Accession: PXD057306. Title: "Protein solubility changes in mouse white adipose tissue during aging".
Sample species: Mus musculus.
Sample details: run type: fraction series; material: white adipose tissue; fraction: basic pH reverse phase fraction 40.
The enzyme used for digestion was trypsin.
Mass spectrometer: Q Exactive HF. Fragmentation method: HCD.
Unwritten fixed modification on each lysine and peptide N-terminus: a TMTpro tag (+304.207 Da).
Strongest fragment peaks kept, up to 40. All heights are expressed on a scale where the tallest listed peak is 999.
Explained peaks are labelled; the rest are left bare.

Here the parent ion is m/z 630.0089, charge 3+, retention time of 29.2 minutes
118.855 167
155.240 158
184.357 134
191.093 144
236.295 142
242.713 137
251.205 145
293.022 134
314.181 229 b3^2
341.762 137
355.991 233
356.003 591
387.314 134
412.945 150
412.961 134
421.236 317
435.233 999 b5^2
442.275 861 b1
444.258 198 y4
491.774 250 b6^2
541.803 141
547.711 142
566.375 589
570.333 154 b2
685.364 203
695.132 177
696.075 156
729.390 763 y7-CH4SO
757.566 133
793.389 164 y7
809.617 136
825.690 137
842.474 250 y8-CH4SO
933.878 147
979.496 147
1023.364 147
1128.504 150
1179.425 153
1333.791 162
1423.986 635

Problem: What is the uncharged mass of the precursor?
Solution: 1887.005 Da. Working: subtract the proton mass 1.00728 from the m/z, then multiply by 3.

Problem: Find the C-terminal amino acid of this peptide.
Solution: R, arginine.

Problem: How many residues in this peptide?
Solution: A total of 14 residues.

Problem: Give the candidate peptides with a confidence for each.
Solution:
1) HQGQNLLTM(+15.99)TTAPR (0.99)